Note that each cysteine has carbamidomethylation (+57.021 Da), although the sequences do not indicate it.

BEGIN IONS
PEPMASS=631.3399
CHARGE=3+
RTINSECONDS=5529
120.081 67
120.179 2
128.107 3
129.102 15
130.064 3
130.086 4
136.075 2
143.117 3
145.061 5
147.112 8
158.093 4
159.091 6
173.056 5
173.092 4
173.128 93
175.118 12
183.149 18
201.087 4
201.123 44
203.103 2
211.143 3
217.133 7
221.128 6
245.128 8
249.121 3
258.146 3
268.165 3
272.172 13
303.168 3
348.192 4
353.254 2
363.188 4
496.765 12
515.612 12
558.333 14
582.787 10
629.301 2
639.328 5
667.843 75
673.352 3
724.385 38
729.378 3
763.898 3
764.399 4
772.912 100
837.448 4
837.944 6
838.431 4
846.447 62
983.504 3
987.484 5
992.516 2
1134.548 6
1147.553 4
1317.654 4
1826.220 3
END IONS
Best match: TVFPIGIGDRYDAAQLR
Assignment confidence: 0.99
Molecular formula: C85H134N24O25 | Theoretical neutral mass: 1890.9952 Da | Share of listed intensity explained: 85% | Backbone bonds with an ion: 10 of 16 | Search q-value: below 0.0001 | Neutral mass: 1890.998 Da | Termini: one end was not made by the enzyme | Residues the ladder does not order: T1-V2, G8-D9, R10-Y11, A13-L16
Peak assignments: {"immonium F": 120.081, "immonium Y": 136.075, "internal GD-CO": 145.061, "y1-NH3": 158.093, "internal GD": 173.056, "a2": 173.128, "y1": 175.118, "internal PI-CO": 183.149, "b2": 201.123, "internal PI": 211.143, "internal FP-CO": 217.133, "internal FP": 245.128, "internal PIG": 268.165, "b3": 348.192, "y8++": 496.765, "y14+++": 515.612, "b5": 558.333, "y10++": 582.787, "y11++": 639.328, "b12++": 667.843, "y6": 673.352, "y13++": 724.385, "y14-H2O++": 763.898, "y14-NH3++": 764.399, "y14++": 772.912, "y15-H2O++": 837.448, "y15-NH3++": 837.944, "y15++": 846.447, "y8": 992.516, "y10-NH3": 1147.553, "b12-NH3": 1317.654}

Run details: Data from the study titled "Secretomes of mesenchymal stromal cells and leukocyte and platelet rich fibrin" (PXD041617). Species: Homo sapiens. Sample conditions: material: L-PRF conditioned medium; extract: conditioned medium, 3 kDa ultrafiltration. Digestion enzyme: trypsin. Recorded with HCD fragmentation (instrument: LTQ Orbitrap Elite).